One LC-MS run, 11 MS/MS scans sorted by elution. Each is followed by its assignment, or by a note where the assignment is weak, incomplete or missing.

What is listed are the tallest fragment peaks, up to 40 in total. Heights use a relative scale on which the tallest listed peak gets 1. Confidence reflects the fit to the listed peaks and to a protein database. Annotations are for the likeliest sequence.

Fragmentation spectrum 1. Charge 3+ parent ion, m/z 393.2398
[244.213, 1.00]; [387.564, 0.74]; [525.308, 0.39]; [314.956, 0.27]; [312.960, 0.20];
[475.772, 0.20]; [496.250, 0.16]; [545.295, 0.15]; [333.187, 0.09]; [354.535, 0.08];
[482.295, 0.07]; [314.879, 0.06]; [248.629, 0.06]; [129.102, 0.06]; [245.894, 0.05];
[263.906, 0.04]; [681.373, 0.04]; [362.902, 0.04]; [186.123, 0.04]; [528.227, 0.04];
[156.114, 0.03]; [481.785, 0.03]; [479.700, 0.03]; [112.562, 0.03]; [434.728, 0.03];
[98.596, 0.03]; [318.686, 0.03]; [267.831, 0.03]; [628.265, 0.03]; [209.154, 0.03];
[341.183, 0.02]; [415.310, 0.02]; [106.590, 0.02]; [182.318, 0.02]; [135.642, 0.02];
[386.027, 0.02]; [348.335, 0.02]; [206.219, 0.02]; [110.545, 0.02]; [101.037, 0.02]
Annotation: {"248.629": "y4^2", "333.187": "y3", "341.183": "y6^2", "387.564": "precursor-NH3^3", "475.772": "y9^2", "496.250": "y4", "525.308": "y10^2", "681.373": "y6"}
Candidates, best first:
  KVGIVGKYGTR (prob. 99%)
Monoisotopic mass: 1176.6979 Da; Precursor error: -0.3 ppm; Bond coverage: 5 of 10; Measured neutral mass: 1176.698 Da

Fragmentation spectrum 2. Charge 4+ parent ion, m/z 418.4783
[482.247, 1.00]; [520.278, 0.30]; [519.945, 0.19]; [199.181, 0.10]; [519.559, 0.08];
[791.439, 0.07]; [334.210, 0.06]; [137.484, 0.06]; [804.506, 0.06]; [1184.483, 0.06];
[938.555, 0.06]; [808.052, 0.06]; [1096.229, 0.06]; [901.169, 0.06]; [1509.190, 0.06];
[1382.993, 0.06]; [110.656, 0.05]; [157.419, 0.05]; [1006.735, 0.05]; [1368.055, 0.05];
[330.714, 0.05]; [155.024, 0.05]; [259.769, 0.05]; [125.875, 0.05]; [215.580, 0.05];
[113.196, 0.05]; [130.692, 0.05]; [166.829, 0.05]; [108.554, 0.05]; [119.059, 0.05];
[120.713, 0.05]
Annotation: nothing assigned
Candidates, best first: not identified
Measured neutral mass: 1669.884 Da

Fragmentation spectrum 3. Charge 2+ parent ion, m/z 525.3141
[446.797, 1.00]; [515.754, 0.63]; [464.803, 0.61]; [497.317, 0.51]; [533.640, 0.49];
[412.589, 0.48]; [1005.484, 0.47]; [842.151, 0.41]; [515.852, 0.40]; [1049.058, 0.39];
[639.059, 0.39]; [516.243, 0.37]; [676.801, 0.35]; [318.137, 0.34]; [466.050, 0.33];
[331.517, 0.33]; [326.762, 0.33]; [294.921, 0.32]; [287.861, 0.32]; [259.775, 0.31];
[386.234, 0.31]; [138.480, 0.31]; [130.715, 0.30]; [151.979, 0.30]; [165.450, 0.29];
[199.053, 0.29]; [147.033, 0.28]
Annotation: nothing assigned
Candidates, best first: unidentified
Measured neutral mass: 1048.614 Da

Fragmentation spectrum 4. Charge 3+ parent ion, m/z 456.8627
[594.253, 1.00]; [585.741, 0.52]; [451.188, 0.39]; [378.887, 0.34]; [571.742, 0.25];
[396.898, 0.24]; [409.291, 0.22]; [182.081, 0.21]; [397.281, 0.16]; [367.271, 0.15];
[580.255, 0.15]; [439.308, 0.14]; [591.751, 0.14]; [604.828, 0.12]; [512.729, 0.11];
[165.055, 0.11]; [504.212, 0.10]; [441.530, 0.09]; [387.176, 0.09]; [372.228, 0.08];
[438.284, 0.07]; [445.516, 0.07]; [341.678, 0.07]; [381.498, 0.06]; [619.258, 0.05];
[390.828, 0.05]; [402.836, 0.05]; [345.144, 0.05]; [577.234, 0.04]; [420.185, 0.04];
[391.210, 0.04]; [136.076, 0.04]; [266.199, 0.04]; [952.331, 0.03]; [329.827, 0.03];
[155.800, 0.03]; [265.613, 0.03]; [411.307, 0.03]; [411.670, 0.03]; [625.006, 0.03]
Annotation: {"136.076": "immonium Y", "182.081": "y1", "345.144": "y2", "411.670": "b6-NH3^2", "420.185": "b6^2", "451.188": "precursor-NH3^3", "504.212": "b8-NH3^2", "585.741": "b9-NH3^2", "591.751": "y9^2", "594.253": "b9^2"}
Candidates, best first:
  WSQHYHQGYY (prob. 90%)
Monoisotopic mass: 1367.5683 Da; Precursor error: -1.5 ppm; Bond coverage: 4 of 9; Measured neutral mass: 1367.566 Da

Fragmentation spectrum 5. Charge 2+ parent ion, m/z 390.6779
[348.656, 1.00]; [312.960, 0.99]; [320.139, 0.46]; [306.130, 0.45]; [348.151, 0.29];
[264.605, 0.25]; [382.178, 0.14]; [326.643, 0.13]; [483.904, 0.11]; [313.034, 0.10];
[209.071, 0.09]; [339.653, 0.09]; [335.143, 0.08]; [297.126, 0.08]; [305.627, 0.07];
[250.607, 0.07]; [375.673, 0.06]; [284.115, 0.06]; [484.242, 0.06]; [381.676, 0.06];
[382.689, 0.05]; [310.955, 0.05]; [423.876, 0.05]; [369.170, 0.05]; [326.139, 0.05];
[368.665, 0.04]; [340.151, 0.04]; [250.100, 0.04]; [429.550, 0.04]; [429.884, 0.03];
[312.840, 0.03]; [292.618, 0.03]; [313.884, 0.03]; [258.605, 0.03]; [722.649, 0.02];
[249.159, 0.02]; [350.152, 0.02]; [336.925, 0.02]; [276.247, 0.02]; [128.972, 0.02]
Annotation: nothing assigned
Candidates, best first: unidentified
Measured neutral mass: 779.341 Da

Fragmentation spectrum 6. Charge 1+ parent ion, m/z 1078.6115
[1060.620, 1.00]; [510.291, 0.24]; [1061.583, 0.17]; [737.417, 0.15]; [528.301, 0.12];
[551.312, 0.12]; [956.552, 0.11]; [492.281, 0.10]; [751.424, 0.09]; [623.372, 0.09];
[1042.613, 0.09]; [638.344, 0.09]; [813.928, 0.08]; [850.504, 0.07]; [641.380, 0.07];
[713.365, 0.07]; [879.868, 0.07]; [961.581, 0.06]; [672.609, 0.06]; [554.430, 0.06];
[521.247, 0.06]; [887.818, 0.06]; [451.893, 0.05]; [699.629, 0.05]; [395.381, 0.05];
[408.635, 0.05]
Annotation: {"510.291": "b5-H2O", "528.301": "b5", "551.312": "y4", "623.372": "b6-H2O", "641.380": "b6", "737.417": "y6", "751.424": "b7-H2O", "850.504": "y7", "1060.620": "precursor-H2O", "1061.583": "precursor-NH3"}
Candidates, best first:
  EVISVLQKY (prob. 99%)
Monoisotopic mass: 1077.6070 Da; Precursor error: -2.6 ppm; Bond coverage: 4 of 8; Measured neutral mass: 1077.604 Da

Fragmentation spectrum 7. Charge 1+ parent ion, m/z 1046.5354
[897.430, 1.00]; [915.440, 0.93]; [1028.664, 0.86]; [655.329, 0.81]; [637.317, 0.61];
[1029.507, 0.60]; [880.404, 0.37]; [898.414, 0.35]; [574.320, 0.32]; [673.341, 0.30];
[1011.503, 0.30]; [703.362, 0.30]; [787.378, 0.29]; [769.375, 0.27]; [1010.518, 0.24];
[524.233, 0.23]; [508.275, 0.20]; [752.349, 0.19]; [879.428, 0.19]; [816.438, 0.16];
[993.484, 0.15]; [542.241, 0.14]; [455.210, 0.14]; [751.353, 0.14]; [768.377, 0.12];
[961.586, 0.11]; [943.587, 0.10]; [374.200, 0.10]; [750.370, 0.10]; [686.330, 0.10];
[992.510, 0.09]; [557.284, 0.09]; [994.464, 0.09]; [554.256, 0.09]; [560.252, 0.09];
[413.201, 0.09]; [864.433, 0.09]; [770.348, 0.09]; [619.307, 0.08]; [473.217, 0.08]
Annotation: {"374.200": "y3", "455.210": "b4-H2O", "473.217": "b4", "542.241": "b5-H2O", "557.284": "y5-NH3", "560.252": "b5", "574.320": "y5", "655.329": "b6-H2O", "673.341": "b6", "686.330": "y6-NH3", "703.362": "y6", "769.375": "b7-H2O", "770.348": "b7-NH3", "787.378": "b7", "816.438": "y7", "897.430": "b8-H2O", "898.414": "b8-NH3", "915.440": "b8", "1029.507": "precursor-NH3"}
Candidates, best first:
  ETIESINQL (prob. 99%)
Monoisotopic mass: 1045.5292 Da; Precursor error: -1.0 ppm; Bond coverage: 7 of 8; Measured neutral mass: 1045.528 Da

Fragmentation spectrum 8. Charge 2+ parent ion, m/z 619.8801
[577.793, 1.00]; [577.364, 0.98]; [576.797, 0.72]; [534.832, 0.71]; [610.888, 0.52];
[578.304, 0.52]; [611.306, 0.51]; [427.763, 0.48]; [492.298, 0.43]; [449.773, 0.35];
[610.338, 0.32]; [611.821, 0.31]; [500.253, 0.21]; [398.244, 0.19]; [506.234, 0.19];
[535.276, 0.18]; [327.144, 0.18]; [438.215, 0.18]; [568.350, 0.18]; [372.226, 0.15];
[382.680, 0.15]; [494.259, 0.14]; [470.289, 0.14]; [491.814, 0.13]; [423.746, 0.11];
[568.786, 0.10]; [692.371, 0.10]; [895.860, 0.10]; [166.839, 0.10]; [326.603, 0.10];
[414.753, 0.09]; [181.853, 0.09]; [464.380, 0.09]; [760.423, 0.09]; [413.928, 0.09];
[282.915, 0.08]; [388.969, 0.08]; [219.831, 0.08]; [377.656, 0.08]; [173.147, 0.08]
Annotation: nothing assigned
Candidates, best first: no peptide assigned
Measured neutral mass: 1237.746 Da

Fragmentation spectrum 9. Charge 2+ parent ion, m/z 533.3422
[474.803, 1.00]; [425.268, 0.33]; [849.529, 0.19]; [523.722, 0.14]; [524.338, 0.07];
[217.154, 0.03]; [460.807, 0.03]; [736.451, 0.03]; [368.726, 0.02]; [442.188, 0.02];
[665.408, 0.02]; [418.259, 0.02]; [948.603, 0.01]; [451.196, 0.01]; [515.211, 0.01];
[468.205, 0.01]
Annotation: {"217.154": "y2", "368.726": "b8^2", "425.268": "b9^2", "474.803": "b10^2", "524.338": "precursor-H2O^2", "665.408": "b7", "736.451": "b8", "849.529": "b9", "948.603": "b10"}
Candidates, best first:
  RPAGALVALVV (prob. 90%)
Monoisotopic mass: 1064.6706 Da; Precursor error: -0.7 ppm; Bond coverage: 4 of 10; Measured neutral mass: 1064.670 Da

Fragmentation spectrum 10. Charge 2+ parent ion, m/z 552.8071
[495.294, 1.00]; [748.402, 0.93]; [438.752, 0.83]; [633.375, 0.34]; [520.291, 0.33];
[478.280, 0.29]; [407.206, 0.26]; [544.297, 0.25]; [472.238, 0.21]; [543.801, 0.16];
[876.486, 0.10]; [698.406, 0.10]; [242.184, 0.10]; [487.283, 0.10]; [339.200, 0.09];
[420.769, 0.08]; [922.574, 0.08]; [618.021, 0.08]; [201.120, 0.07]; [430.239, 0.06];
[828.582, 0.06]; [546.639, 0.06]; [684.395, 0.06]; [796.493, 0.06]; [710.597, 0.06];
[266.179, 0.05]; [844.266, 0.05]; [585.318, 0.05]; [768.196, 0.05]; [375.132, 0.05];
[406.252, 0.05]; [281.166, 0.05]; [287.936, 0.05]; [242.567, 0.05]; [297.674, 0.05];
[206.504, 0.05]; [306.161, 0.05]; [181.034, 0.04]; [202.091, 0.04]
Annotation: {"201.120": "a2", "242.184": "internal-LK", "306.161": "y2", "339.200": "b3-H2O", "407.206": "y3", "430.239": "y7-NH3^2", "438.752": "y7^2", "472.238": "b4", "478.280": "b8^2", "495.294": "y8^2", "520.291": "y4", "543.801": "precursor-H2O^2", "544.297": "precursor-NH3^2", "585.318": "b5", "633.375": "y5", "698.406": "b6", "748.402": "y6", "876.486": "y7"}
Candidates, best first:
  DLKDLITRM (prob. 99%)
Monoisotopic mass: 1103.6009 Da; Precursor error: -1.1 ppm; Bond coverage: 8 of 8; Measured neutral mass: 1103.600 Da

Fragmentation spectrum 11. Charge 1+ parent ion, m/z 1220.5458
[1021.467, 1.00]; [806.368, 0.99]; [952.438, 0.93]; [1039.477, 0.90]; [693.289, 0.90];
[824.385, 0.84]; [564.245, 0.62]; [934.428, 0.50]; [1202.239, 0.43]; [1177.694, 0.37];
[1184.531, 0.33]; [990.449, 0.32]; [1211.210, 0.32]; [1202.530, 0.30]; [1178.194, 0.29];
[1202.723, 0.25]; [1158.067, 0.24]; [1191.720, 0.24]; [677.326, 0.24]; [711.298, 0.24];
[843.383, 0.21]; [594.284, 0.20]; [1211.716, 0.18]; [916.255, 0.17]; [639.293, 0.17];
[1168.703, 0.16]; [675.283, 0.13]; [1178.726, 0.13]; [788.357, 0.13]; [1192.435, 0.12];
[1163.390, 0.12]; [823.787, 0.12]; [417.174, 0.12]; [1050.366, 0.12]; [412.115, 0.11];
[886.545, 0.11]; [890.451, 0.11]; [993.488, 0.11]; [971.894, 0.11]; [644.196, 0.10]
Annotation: {"564.245": "b5-H2O", "639.293": "y5", "693.289": "b6-H2O", "711.298": "b6", "806.368": "b7-H2O", "824.385": "b7", "843.383": "y7", "934.428": "b8-H2O", "952.438": "b8", "990.449": "y8", "1021.467": "b9-H2O", "1039.477": "b9", "1202.530": "precursor-H2O"}
Candidates, best first:
  ETFGFEIQSY (prob. 99%)
Monoisotopic mass: 1219.5397 Da; Precursor error: -1.0 ppm; Bond coverage: 7 of 9; Measured neutral mass: 1219.539 Da

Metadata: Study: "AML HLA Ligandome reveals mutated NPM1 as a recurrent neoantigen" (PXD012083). The sample was obtained from Homo sapiens. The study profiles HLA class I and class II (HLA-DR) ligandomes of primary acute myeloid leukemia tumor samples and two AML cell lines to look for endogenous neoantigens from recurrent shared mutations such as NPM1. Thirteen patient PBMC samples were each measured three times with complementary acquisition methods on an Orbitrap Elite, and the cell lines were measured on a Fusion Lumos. Conditions of this sample: material: peripheral blood mononuclear cells; clinical group: acute myeloid leukemia; extract: HLA-bound peptides (immunoprecipitation). The experiment did not involve protease digestion of the sample. Acquired with CID fragmentation.